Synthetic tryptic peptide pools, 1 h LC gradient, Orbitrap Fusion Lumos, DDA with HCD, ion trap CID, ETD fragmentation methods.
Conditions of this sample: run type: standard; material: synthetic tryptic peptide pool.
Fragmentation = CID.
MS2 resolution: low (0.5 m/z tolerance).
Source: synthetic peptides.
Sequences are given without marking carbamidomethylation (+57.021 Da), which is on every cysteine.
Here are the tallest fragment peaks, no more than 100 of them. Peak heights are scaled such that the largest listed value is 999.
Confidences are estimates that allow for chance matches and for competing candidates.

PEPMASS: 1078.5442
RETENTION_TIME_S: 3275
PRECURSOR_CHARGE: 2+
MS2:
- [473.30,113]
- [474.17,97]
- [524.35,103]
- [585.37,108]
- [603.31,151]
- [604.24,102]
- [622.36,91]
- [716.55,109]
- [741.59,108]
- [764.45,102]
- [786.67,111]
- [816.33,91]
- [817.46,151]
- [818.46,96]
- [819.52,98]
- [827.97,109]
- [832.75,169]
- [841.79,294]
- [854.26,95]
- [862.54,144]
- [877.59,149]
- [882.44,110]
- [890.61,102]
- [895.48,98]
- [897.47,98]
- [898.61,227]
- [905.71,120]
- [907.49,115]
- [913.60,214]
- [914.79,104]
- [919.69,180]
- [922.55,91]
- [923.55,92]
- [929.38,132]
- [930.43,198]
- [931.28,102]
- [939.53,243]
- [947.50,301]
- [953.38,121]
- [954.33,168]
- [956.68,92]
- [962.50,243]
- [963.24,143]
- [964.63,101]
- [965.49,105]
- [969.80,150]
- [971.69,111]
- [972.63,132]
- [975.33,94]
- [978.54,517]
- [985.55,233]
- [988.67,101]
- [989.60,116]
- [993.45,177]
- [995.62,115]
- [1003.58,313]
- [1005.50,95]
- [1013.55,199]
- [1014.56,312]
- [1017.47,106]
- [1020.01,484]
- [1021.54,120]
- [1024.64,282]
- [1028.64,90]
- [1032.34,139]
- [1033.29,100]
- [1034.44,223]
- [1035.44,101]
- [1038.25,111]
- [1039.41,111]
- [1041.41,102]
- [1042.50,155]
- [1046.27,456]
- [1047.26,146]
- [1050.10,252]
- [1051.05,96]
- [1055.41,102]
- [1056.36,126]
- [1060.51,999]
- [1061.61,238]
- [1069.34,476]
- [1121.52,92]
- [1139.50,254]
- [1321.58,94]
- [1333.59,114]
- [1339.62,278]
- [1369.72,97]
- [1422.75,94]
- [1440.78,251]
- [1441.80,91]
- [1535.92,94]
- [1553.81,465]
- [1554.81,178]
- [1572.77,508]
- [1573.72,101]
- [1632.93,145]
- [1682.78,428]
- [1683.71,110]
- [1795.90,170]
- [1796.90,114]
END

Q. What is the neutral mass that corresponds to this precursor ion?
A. 2155.074 Da, found by subtracting 1.00728 from the m/z and multiplying the difference by 2.

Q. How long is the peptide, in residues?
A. Residues: 19.

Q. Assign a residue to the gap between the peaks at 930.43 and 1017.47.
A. They sit 87.04 apart, and that matches serine (S) (residue mass 87.03).

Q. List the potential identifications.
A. LSPNQSHLFDSLTLELQDV
Match confidence: 0.99

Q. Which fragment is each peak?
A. y17++ = 978.54 | b18++ = 1020.01 | parent-H2O++ = 1069.34 | b14 = 1553.81 | b15 = 1682.78 | b9 = 1024.64 | b12 = 1339.62 | b10 = 1139.50 | b13 = 1440.78 | y8 = 930.43 | b14 M+1 = 1554.81 | b16 = 1795.90 | y5 = 603.31 | y7 = 817.46 | b8 = 877.59 | b16 M+1 = 1796.90 | b15 M+1 = 1683.71 | y9 = 1017.47 | y8 M+1 = 931.28 | b7 = 764.45 | y7 M+1 = 818.46 | b13-H2O = 1422.75 | b12-H2O = 1321.58 | b10-H2O = 1121.52 | b13 M+1 = 1441.80

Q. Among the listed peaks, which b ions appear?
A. b7, b8, b9, b10, b12, b13, b14, b15, b16 and b18.